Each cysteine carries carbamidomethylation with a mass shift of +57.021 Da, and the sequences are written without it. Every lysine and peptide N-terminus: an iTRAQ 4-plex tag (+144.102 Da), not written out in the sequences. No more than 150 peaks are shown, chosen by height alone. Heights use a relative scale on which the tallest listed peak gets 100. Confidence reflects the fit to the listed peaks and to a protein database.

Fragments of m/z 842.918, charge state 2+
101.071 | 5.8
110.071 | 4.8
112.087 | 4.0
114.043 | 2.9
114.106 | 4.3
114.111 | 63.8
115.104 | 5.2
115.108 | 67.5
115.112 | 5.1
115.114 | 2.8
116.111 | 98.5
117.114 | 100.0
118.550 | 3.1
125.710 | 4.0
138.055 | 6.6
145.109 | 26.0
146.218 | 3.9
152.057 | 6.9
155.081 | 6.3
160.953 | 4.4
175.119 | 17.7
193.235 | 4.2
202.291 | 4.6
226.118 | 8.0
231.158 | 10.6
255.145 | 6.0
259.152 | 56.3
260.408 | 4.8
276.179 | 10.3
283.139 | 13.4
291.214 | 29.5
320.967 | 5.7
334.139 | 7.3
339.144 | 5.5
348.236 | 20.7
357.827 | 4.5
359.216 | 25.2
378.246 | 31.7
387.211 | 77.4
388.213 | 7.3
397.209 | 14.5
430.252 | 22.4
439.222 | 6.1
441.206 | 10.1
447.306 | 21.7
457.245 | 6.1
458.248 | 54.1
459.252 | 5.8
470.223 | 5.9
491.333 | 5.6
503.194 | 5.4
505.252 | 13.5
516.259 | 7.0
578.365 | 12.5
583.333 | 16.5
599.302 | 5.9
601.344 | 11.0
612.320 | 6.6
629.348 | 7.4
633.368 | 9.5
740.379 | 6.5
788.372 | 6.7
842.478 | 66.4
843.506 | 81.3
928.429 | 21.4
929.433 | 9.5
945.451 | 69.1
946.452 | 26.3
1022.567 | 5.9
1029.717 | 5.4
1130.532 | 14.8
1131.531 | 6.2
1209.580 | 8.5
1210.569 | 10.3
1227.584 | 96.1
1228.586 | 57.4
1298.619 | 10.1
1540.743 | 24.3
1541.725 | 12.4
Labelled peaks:
  175.12 y1 +R
  505.25 y4 +WGS
  945.45 y9
  1130.53 y11 +GQ
  1227.58 y12 +P
  1298.62 y13 +A
  259.15 b1 +N
  387.21 b2 +Q
  458.25 b3 +A
  612.32 b5 +PG
  740.38 b6 +Q
  928.43 y9-NH3
  1209.58 y12-H2O
  1210.57 y12-NH3
  231.16 a1
  359.22 a2
  430.25 a3
  155.08 internal PG
  226.12 internal QP
  283.14 internal PGQ
  441.21 internal PGASQ
  101.07 immonium Q
  112.09 immonium R-NH3
  145.11 tag ion
  114.11 reporter
  114.11 reporter
  115.10 reporter
  115.11 reporter
  115.11 reporter
  115.11 reporter
  116.11 reporter
  117.11 reporter
  388.21 b2 iso1
  459.25 b3 iso1
  929.43 y9-NH3 iso1
  946.45 y9 iso1
  1131.53 y11 iso1
  1228.59 y12 iso1
Match: NQAPGQPGASQWGSR, very high, 99%
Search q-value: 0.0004
Taxon: Mus musculus
Measured neutral mass: 1683.821 Da
Stretches of unproven order: P7-Q11, W12-S14

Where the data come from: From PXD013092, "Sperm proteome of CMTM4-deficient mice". Sample species: Mus musculus. The sample: material: sperm; itraq mix: Cmtm4 knockout and wild type. Cleaved with trypsin. Note that the instrument was Q Exactive.